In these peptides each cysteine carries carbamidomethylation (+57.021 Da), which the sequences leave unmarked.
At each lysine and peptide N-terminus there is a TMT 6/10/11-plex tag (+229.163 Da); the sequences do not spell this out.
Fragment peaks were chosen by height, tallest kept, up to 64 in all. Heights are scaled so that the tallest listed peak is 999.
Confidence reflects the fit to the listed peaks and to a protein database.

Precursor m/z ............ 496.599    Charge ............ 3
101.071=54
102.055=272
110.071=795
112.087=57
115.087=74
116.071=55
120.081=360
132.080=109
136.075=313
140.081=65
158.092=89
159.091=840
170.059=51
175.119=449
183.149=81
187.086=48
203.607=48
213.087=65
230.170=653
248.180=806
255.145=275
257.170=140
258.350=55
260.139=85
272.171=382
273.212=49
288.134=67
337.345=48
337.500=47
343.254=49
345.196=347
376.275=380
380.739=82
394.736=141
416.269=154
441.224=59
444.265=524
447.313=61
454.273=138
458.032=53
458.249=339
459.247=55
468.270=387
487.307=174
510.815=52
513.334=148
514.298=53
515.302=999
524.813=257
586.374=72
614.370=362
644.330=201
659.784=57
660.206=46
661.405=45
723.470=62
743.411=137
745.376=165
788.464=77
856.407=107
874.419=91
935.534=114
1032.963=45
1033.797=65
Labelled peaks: 102.06: imm E | 112.09: imm R-NH3 | 158.09: y(1)-NH3 | 159.09: imm W | 175.12: y(1) | 230.17: intact tag | 255.15: y(2)-NH3 | 260.14: int TW-CO | 272.17: y(2) | 288.13: int TW | 345.20: b(1) | 416.27: a(2) | 441.22: y(3)-NH3 | 444.27: b(2) | 458.25: y(3) | 487.31: a(3) | 515.30: b(3) | 586.37: a(4) | 614.37: b(4) | 644.33: y(4) | 743.41: b(5) | 745.38: y(5) | 856.41: y(6)-H2O | 874.42: y(6)
Putative peptide: DVAVETWWPR
Probability correct: 0.99
Elemental formula: C67[13C]4H103N16[15N]O18; Theoretical neutral mass: 1486.7772 Da; Share of listed intensity explained: 55%; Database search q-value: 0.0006; From protein: Beta-mannosidase (Manba, Q8K2I4); Protein positions: 284-293; Species: Mus musculus; Neutral mass: 1486.775 Da; Residues whose order the peaks leave open: none

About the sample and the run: The analysed material came from Mus musculus. Sample conditions: material: primary lung fibroblasts; tmt channels: control, hypoosmotic, hyperosmotic, low temperature, high temperature (duplicates) mixed in one run. Protease: trypsin. Recorded with HCD fragmentation (instrument: Q Exactive).